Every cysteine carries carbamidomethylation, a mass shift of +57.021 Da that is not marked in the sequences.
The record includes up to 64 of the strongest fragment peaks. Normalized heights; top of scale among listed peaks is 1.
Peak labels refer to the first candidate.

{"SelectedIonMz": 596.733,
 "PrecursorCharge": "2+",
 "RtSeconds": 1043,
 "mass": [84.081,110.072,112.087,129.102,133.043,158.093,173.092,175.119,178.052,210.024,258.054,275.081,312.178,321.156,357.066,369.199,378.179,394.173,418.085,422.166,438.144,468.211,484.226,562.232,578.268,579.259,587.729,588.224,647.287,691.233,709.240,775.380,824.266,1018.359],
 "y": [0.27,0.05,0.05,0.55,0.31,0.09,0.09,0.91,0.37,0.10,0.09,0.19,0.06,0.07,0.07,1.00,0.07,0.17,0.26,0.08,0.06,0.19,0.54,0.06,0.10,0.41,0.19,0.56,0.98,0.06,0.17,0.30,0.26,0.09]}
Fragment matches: 175.119 = y1, 312.178 = y2, 369.199 = y3, 484.226 = y4, 647.287 = y5, 775.380 = y6, 468.211 = y7++, 258.054 = b2, 418.085 = b3, 709.240 = b5, 824.266 = b6, 1018.359 = b8, 158.093 = y1-NH3, 691.233 = b5-H2O, 133.043 = a1, 587.729 = p-H2O++, 588.224 = p-NH3++, 84.081 = K-NH3 immonium, 110.072 = H immonium, 112.087 = R-NH3 immonium
Peptide candidates:
* CN[Ammonia-loss]CKYDGHR, probable
Modified residues: ammonia loss on N2; Formula: C47H69N17O16S2; Theoretical neutral mass: 1191.4550 Da; Intensity explained: 73%; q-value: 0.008; Protein's organism: Homo sapiens; Neutral mass: 1191.451 Da; Order not shown by the fragments: C1-N2

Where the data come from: The material is from Homo sapiens. The protease here was trypsin. Method used for fragmentation: HCD.